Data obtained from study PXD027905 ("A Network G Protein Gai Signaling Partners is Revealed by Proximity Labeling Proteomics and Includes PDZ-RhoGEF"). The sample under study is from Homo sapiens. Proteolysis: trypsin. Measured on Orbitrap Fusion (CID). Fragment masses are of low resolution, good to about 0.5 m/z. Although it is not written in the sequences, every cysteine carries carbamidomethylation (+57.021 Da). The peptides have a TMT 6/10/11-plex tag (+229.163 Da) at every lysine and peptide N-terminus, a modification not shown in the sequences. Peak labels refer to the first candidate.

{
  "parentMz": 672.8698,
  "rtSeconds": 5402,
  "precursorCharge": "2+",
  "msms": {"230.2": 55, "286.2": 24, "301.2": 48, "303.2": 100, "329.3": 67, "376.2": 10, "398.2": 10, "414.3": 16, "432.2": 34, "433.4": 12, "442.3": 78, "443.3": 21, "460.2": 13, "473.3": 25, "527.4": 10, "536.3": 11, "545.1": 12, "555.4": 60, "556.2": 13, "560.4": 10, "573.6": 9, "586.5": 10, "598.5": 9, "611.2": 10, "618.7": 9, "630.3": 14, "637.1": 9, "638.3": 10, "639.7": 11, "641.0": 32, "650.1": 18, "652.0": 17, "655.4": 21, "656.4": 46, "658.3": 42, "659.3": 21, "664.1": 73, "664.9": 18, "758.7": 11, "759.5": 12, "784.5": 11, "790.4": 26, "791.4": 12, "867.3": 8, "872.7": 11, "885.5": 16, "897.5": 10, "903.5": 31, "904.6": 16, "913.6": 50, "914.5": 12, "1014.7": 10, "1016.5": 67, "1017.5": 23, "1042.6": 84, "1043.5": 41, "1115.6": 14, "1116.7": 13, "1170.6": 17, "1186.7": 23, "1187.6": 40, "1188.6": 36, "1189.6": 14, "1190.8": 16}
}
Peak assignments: y2-NH3 286.2 | a1 301.2 | y2 303.2 | b1 329.3 | a2 414.3 | y3 432.2 | y3 M+1 433.4 | b2 442.3 | b2 M+1 443.3 | a3 527.4 | b3 555.4 | b3 M+1 556.2 | prec-H2O²⁺ 664.1 | b5 784.5 | y6 790.4 | y6 M+1 791.4 | y7 903.5 | y7 M+1 904.6 | b6 913.6 | b6 M+1 914.5 | y8 1016.5 | y8 M+1 1017.5 | b7 1042.6 | b7 M+1 1043.5 | b8 1170.6
Peptide call: VILDNEEQR (99%)
Modifications: only the fixed ones
Chemical formula: C54[13C]4H98N15[15N]O20
Share of listed intensity explained: 58%
Cleavages seen: 7 of 8
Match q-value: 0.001
Protein: E3 ubiquitin-protein ligase TRIM22 (TRIM22, Q8IYM9)
Protein positions: 192-200
Protein's organism: Homo sapiens
Precursor neutral mass: 1343.725 Da
Order not shown by the fragments: D4-N5